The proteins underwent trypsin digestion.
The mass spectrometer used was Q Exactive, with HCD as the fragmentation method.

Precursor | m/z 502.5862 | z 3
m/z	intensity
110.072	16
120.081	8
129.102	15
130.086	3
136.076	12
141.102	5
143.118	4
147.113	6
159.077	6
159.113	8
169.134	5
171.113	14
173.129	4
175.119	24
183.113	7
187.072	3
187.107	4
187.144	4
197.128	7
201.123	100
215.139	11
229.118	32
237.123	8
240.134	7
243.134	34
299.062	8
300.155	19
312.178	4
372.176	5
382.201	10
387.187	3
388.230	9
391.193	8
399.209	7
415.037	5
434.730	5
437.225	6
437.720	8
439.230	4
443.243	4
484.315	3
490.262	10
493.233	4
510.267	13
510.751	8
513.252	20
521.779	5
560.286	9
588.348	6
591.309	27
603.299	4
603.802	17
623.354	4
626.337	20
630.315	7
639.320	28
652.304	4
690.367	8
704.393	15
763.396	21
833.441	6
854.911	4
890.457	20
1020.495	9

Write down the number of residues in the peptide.
It has 13 residues.

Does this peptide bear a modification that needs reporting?
No, nothing to report.

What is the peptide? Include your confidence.
DLASVEQHINSHR (almost certain)

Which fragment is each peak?
110.07 imm. H
159.08 internal AS
159.11 internal SV-CO
175.12 y1
187.11 internal SV
201.12 a2
229.12 b2
300.16 b3
312.18 y2
382.20 y6++
387.19 b4
399.21 y3
437.23 y7-H2O++
437.72 y7-NH3++
510.75 y8++
513.25 y4
560.29 y9++
603.80 y10++
626.34 y5
630.32 y11-H2O++
639.32 y11++
763.40 y6
1020.50 y8

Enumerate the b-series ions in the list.
b2, b3 and b4.

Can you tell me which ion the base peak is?
m/z 201.123 corresponds to a2, i.e. the first 2 residues (DL), charge 1+, minus CO.